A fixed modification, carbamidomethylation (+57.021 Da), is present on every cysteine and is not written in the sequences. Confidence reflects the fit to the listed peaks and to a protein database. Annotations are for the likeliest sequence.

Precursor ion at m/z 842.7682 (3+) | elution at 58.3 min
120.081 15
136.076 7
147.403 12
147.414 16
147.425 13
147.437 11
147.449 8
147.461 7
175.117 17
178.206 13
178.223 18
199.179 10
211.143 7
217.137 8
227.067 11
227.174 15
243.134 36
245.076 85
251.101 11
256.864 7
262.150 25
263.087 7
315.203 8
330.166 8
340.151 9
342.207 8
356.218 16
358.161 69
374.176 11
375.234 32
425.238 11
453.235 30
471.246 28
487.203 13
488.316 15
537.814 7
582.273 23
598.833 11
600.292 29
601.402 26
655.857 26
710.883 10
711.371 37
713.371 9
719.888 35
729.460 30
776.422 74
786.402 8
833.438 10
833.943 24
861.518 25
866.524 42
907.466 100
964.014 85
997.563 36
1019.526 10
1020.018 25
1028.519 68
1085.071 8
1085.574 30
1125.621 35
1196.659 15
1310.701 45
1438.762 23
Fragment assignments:
175.117	y1+ +R
262.150	y2+ +S
375.234	y3+ +L
488.316	y4+ +L
601.402	y5+ +L
729.460	y6+ +Q
866.524	y7+ +H
997.563	y8+ +M
1125.621	y9+ +Q
1196.659	y10+ +A
598.833	y10++
1310.701	y11+ +N
655.857	y11++
1438.762	y12+ +Q
719.888	y12++
776.422	y13++ +L
907.466	y15++ +MM
964.014	y16++ +L
1028.519	y17++ +E
1085.071	y18++ +L
245.076	b2+ +ED
358.161	b3+ +L
471.246	b4+ +L
600.292	b5+ +E
713.371	b6+ +L
710.883	y12-H2O++
711.371	y12-NH3++
833.438	y14-NH3++
1019.526	y17-H2O++
227.067	b2-H2O+
340.151	b3-H2O+
453.235	b4-H2O+
582.273	b5-H2O+
330.166	a3+
199.179	internal-LL-CO
227.174	internal-LL
243.134	internal-LE
263.087	internal-MM
342.207	internal-DLL
356.218	internal-LLE
374.176	internal-ELM
Proposed sequence: EDLLELMMLQNAQMHQLLLSR
Match confidence: 0.99
Mods: none
Monoisotopic mass: 2525.2804 Da
Precursor error: +0.9 ppm
Bonds covered: 18 of 20
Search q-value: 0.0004
Precursor neutral mass: 2525.283 Da

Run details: Sample conditions: run type: standard; material: synthetic tryptic peptide pool. Recorded with HCD fragmentation (instrument: Orbitrap Fusion ETD). Sample: chemically synthesised peptides.